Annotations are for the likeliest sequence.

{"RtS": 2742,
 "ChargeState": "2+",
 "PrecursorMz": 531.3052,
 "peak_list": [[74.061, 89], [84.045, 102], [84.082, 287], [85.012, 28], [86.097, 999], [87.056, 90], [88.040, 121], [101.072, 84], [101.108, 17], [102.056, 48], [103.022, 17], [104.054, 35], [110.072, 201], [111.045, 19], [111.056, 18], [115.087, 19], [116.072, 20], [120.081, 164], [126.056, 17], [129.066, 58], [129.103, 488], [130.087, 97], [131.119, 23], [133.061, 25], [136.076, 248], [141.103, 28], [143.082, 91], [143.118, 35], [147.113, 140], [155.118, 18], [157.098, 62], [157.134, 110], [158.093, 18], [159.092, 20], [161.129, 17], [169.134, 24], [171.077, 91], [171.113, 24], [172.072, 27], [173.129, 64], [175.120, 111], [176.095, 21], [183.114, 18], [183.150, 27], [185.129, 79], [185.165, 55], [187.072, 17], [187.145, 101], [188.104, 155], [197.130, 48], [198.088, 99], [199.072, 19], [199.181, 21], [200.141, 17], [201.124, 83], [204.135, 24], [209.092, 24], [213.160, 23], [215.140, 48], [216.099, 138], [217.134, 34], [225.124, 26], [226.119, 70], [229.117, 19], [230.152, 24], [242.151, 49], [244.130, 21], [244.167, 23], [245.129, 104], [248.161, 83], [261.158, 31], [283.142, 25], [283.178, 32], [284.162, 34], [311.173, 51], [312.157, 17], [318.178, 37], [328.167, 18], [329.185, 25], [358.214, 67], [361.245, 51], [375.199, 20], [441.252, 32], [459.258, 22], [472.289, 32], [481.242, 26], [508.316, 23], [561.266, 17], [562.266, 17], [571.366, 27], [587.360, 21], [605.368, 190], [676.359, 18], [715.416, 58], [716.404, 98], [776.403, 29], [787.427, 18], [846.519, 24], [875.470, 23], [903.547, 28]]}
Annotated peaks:
immonium T 74.06
immonium Q-NH3 84.05
immonium K-NH3 84.08
immonium L/I 86.10
a1 87.06
immonium Q 101.07
immonium K 101.11
immonium F 120.08
y1-H2O 129.10
y1-NH3 130.09
y1 147.11
a2 188.10
b2-H2O 198.09
b2-NH3 199.07
b2 216.10
y2-H2O 230.15
y2 248.16
b3-H2O 311.17
b3-NH3 312.16
b3 329.19
y6-H2O++ 358.21
y3 361.25
y4 508.32
y5-H2O 587.36
y5 605.37
y6-H2O 715.42
y6-NH3 716.40
y7 846.52
Peptide call: NTIQPFLTK
Reliability: 99%
Formula: C49H80N12O14
Calculated monoisotopic mass: 1060.5917 Da
Explained intensity: 55%
Cleavages seen: 7 of 8
Protein's organism: Kuenenia stuttgartiensis
Observed mass: 1060.596 Da
Order not fixed by the main ion series: N1-T2

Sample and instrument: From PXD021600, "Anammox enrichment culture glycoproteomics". Species in the dataset: Candidatus Kuenenia stuttgartensis and Candidatus Brocadia sapporoensis. Sample conditions: material: enrichment culture biomass. Digestion enzyme: trypsin. Measured on Q Exactive (HCD).